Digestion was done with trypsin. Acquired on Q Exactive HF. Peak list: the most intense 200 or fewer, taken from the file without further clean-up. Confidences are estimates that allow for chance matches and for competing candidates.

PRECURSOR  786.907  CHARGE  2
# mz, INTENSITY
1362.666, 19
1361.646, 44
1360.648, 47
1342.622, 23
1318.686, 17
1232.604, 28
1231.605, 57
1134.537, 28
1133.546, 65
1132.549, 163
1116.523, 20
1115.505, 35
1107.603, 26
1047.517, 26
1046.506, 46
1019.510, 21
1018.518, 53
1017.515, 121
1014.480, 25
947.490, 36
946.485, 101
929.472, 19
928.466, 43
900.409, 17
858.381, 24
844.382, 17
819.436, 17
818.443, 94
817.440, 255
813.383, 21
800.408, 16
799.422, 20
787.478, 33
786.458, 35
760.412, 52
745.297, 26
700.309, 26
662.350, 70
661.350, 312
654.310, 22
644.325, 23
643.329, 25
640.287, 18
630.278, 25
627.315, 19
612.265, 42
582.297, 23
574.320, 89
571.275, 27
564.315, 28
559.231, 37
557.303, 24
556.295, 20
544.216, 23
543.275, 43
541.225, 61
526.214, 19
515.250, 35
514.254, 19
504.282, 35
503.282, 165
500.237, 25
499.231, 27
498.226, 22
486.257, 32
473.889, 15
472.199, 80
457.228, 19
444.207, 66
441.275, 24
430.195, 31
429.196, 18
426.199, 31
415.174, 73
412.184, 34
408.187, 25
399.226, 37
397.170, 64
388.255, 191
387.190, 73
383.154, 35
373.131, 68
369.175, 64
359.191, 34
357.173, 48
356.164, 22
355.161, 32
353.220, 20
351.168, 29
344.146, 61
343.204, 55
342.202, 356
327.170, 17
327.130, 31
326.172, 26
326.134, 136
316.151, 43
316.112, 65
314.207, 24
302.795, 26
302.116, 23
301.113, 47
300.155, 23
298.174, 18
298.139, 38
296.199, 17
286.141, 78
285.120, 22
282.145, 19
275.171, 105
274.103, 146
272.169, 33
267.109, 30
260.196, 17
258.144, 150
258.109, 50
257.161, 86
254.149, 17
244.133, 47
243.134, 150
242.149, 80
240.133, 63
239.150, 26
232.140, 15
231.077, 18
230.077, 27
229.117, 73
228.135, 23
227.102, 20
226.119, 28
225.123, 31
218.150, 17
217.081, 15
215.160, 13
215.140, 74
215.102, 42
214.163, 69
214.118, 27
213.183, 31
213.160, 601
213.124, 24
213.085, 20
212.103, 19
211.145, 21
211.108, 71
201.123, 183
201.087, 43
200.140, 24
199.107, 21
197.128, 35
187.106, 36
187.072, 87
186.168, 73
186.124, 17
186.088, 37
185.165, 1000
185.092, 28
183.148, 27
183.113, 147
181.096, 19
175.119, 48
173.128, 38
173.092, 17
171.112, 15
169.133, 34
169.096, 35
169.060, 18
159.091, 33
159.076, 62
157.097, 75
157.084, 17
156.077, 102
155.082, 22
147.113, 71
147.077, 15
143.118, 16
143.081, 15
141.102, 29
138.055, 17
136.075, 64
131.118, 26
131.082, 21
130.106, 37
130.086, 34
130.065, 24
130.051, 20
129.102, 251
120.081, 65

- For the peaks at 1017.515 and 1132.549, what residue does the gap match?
  A gap of 115.034 fits aspartate (D), residue mass 115.027.

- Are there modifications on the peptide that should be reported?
  No, none.

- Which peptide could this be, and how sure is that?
  VIEVDAEGVSADLQK
Confidence: 0.99

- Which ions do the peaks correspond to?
  129.102 is y1-H2O | 130.086 is y1-NH3 | 131.082 is int. SA-CO | 147.113 is y1 | 157.097 is int. GV | 159.076 is int. SA | 169.096 is int. VS-H2O | 173.092 is int. AE-CO | 185.165 is a2 | 186.168 is a2+i | 187.072 is int. DA | 187.106 is int. VS | 201.087 is int. AE | 201.123 is int. EV-CO | 211.108 is int. EV-H2O | 213.160 is b2 | 214.163 is b2+i | 215.102 is int. VD | 215.140 is int. IE-CO | 225.123 is int. IE-H2O | 229.117 is int. EV | 242.149 is int. LQ | 243.134 is int. IE | 257.161 is y2-H2O | 258.109 is int. AEG | 258.144 is y2-NH3 | 274.103 is int. SAD | 275.171 is y2 | 286.141 is int. VDA | 300.155 is int. ADL | 314.207 is a3 | 316.112 is int. DAE | 326.134 is int. EVD-H2O | 342.202 is b3 | 343.204 is b3+i | 344.146 is int. EVD | 357.173 is int. DLQ | 387.190 is int. SADL | 388.255 is y3 | 441.275 is b4 | 457.228 is int. IEVD | 486.257 is y4-NH3 | 503.282 is y4 | 504.282 is y4+i | 556.295 is b5 | 574.320 is y5 | 661.350 is y6 | 662.350 is y6+i | 760.412 is y7 | 799.422 is y8-H2O | 800.408 is y8-NH3 | 817.440 is y8 | 818.443 is y8+i | 928.466 is y9-H2O | 929.472 is y9-H2O+i | 946.485 is y9 | 947.490 is y9+i | 1017.515 is y10 | 1018.518 is y10+i | 1132.549 is y11 | 1133.546 is y11+i | 1231.605 is y12 | 1232.604 is y12+i | 1360.648 is y13 | 1361.646 is y13+i

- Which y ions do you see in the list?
  y1, y2, y3, y4, y5, y6, y7, y8, y9, y10, y11, y12 and y13.

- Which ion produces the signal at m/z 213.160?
  The m/z 213.160 peak is b2, meaning the first 2 residues (VI), charge 1+.

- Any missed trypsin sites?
  None.